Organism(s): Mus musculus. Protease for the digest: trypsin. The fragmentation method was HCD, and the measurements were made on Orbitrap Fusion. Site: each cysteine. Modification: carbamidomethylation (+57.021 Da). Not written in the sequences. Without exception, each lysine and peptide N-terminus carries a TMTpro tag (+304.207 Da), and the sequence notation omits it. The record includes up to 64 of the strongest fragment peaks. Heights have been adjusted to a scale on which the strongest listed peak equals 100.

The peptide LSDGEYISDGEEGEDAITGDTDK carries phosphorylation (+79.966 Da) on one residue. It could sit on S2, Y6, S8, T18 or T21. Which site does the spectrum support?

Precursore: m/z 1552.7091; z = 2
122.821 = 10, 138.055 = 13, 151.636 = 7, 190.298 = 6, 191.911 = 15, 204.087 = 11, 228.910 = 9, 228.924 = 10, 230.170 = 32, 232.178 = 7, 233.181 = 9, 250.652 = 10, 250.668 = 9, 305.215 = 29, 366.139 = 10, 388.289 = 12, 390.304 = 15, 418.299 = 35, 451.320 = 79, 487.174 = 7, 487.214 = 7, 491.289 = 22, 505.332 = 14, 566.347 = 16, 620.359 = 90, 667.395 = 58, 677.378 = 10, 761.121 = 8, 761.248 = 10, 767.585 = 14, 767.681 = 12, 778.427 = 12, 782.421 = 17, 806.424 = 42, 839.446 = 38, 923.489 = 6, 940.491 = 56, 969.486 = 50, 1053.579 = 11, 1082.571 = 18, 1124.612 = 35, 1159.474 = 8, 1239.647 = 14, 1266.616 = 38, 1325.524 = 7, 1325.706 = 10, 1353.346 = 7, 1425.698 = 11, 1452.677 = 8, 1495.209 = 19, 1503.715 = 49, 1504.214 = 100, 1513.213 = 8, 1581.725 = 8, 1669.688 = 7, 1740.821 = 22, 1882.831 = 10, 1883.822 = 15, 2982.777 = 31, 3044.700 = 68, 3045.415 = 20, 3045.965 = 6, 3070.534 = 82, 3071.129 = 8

The modification must be on S8, not on Y6, to fit b6 at 969.486 and b7 at 1082.571. Agreement with b3 at 620.359, b5 at 806.424 and b6 at 969.486 is found for S8 but not for S2. y6 at 940.491, y8 at 1124.612 and y14 at 1740.821 will fit S8 but will not fit T18. The peptide is LSDGEYIS[+79.9663]DGEEGEDAITGDTDK, with the modification on S8.

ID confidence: 99%
Assigned peaks:
ion	m/z
y1	451.32
y2	566.35
y3	667.40
y4	782.42
y5	839.45
y6	940.49
y7	1053.58
y8	1124.61
y9	1239.65
y11	1425.70
y14	1740.82
b1	418.30
b2	505.33
b3	620.36
b4	677.38
b5	806.42
b6	969.49
b7	1082.57
b9-H3PO4	1266.62
b11-H3PO4	1452.68
b12-H3PO4	1581.73
b15-H3PO4	1882.83
a1	390.30
a5	778.43
prec-H3PO4²⁺	1503.72
intact tag	305.22
prec-H3PO4²⁺+i	1504.21
b15-H3PO4+i	1883.82